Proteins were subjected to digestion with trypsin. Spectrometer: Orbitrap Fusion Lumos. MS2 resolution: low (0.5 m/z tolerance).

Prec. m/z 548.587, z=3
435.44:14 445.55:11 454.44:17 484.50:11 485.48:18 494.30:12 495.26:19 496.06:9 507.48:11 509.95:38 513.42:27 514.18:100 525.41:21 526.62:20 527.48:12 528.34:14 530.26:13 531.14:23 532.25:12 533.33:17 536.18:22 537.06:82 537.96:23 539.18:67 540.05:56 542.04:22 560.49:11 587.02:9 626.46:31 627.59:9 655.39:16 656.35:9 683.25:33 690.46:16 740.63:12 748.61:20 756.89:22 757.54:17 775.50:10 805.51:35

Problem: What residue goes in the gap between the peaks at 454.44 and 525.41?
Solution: The observed gap, 70.97, agrees with the residue mass of alanine (A), 71.04.

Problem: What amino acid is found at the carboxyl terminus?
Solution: It is lysine (K).

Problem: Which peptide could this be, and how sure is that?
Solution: MFRPADGNETAGSYK (confidence 0.99)

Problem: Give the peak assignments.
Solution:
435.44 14 b3 or y8^2+
445.55 11 b8^2+
454.44 17 y4
484.50 11 ?
485.48 18 ?
494.30 12 ?
495.26 19 ?
496.06 9 ?
507.48 11 ?
509.95 38 b9^2+
513.42 27 ?
514.18 100 ?
525.41 21 y5
526.62 20 ?
527.48 12 ?
528.34 14 ?
530.26 13 ?
531.14 23 ?
532.25 12 ?
533.33 17 ?
536.18 22 ?
537.06 82 ?
537.96 23 ?
539.18 67 ?
540.05 56 ?
542.04 22 ?
560.49 11 b10^2+
587.02 9 ?
626.46 31 y6
627.59 9 y6 isotope
655.39 16 ?
656.35 9 ?
683.25 33 y13^2+
690.46 16 ?
740.63 12 ?
748.61 20 ?
756.89 22 ?
757.54 17 ?
775.50 10 b7
805.51 35 ?

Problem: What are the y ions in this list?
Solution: y4, y5, y6 and y13.

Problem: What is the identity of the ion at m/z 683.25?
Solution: The peak at m/z 683.25 comes from y13^2+, that is, the last 13 residues (RPADGNETAGSYK), charge 2+.

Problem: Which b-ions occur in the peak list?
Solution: b7, b8, b9 and b10.